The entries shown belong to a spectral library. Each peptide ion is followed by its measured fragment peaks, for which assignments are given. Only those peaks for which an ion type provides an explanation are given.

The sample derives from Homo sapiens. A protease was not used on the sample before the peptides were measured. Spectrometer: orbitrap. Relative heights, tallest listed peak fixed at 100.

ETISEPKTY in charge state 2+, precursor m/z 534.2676
MZ=74.060, ab=5, annotation=imm(T)
MZ=86.097, ab=100, annotation=imm(L/I)
MZ=102.055, ab=8, annotation=a1
MZ=136.076, ab=16, annotation=imm(Y)
MZ=173.129, ab=5, annotation=int IS-CO
MZ=182.081, ab=15, annotation=y1
MZ=183.114, ab=6, annotation=int IS-H2O
MZ=187.144, ab=7, annotation=int TI-CO
MZ=189.088, ab=5, annotation=int SE-CO
MZ=199.072, ab=11, annotation=int SE-H2O
MZ=201.124, ab=8, annotation=int IS
MZ=203.103, ab=12, annotation=a2
MZ=213.088, ab=25, annotation=b2-H2O
MZ=215.139, ab=6, annotation=int TI
MZ=217.082, ab=7, annotation=int SE
MZ=226.155, ab=82, annotation=int PK
MZ=231.098, ab=14, annotation=b2
MZ=283.129, ab=8, annotation=y2
MZ=326.171, ab=8, annotation=b3-H2O
MZ=327.205, ab=13, annotation=int PKT
MZ=411.226, ab=8, annotation=y3
MZ=413.204, ab=6, annotation=b4-H2O
MZ=490.268, ab=15, annotation=y4-H2O
MZ=508.278, ab=78, annotation=y4
MZ=619.306, ab=7, annotation=y5-H2O
MZ=724.352, ab=30, annotation=y6
MZ=837.437, ab=10, annotation=y7
Est. probability: 99%

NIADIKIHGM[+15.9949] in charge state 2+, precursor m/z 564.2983
MZ=84.081, ab=38, annotation=imm(K-NH3)
MZ=86.097, ab=50, annotation=imm(L/I)
MZ=88.040, ab=7, annotation=imm(D)
MZ=102.055, ab=9, annotation=y1-CH4SO
MZ=110.072, ab=12, annotation=imm(H)
MZ=200.140, ab=100, annotation=a2
MZ=223.075, ab=7, annotation=y2
MZ=228.135, ab=30, annotation=b2
MZ=360.134, ab=21, annotation=y3
MZ=473.217, ab=7, annotation=y4
MZ=601.308, ab=6, annotation=y5
MZ=714.397, ab=11, annotation=y6
MZ=829.430, ab=10, annotation=y7
MZ=836.458, ab=12, annotation=y8-CH4SO
MZ=882.449, ab=4, annotation=y8-H2O
MZ=900.462, ab=53, annotation=y8
Est. probability: 99%

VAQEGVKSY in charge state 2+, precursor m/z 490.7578
MZ=72.082, ab=100, annotation=imm(V)
MZ=84.045, ab=13, annotation=imm(E-H2O)
MZ=84.081, ab=15, annotation=imm(K-NH3)
MZ=101.071, ab=34, annotation=imm(Q)
MZ=102.056, ab=3, annotation=imm(E)
MZ=136.076, ab=12, annotation=imm(Y)
MZ=143.118, ab=36, annotation=a2
MZ=171.113, ab=33, annotation=b2
MZ=182.082, ab=14, annotation=y1
MZ=200.102, ab=11, annotation=int AQ
MZ=228.171, ab=3, annotation=int VK
MZ=258.109, ab=4, annotation=int QE
MZ=269.113, ab=10, annotation=y2
MZ=299.173, ab=4, annotation=b3
MZ=396.695, ab=4, annotation=y7-H2O++
MZ=397.211, ab=32, annotation=y3
MZ=485.236, ab=3, annotation=b5
MZ=496.276, ab=3, annotation=y4
MZ=553.299, ab=15, annotation=y5
MZ=664.328, ab=4, annotation=y6-H2O
MZ=682.341, ab=16, annotation=y6
MZ=792.389, ab=3, annotation=y7-H2O
MZ=793.371, ab=15, annotation=y7-NH3
MZ=810.399, ab=3, annotation=y7
MZ=881.432, ab=15, annotation=y8
Est. probability: 99%

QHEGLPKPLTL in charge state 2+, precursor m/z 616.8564
MZ=86.097, ab=48, annotation=imm(L/I)
MZ=102.055, ab=16, annotation=imm(E)
MZ=110.072, ab=27, annotation=imm(H)
MZ=183.149, ab=32, annotation=int LP-CO
MZ=211.144, ab=31, annotation=int LP
MZ=215.140, ab=11, annotation=y2-H2O
MZ=226.155, ab=85, annotation=int PK
MZ=233.150, ab=34, annotation=y2
MZ=248.115, ab=49, annotation=b2-H2O
MZ=249.098, ab=100, annotation=b2-NH3
MZ=266.125, ab=18, annotation=b2
MZ=312.193, ab=19, annotation=int PLT
MZ=378.142, ab=20, annotation=b3-NH3
MZ=435.163, ab=84, annotation=b4-NH3
MZ=436.292, ab=13, annotation=int LPKP
MZ=443.287, ab=71, annotation=y4
MZ=547.268, ab=37, annotation=b5-H2O
MZ=548.249, ab=50, annotation=b5-NH3
MZ=668.432, ab=68, annotation=y6
MZ=772.410, ab=24, annotation=b7-H2O
MZ=838.541, ab=19, annotation=y8
MZ=967.574, ab=20, annotation=y9
Est. probability: 99%

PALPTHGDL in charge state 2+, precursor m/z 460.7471
MZ=74.061, ab=5, annotation=imm(T)
MZ=86.097, ab=46, annotation=imm(L/I)
MZ=88.040, ab=3, annotation=imm(D)
MZ=110.072, ab=25, annotation=imm(H)
MZ=132.102, ab=8, annotation=y1
MZ=141.102, ab=50, annotation=a2
MZ=169.098, ab=100, annotation=b2
MZ=195.088, ab=3, annotation=int HG
MZ=282.181, ab=15, annotation=b3
MZ=310.115, ab=3, annotation=int HGD
MZ=318.155, ab=4, annotation=int PTH-H2O
MZ=336.165, ab=4, annotation=int PTH
MZ=395.201, ab=4, annotation=b8++
MZ=441.210, ab=26, annotation=y4
MZ=449.251, ab=4, annotation=int LPTH
MZ=508.213, ab=19, annotation=int PTHGD
MZ=542.255, ab=5, annotation=y5
MZ=621.297, ab=10, annotation=y6-H2O
MZ=639.307, ab=56, annotation=y6
MZ=752.395, ab=17, annotation=y7
MZ=823.434, ab=14, annotation=y8
Est. probability: 99%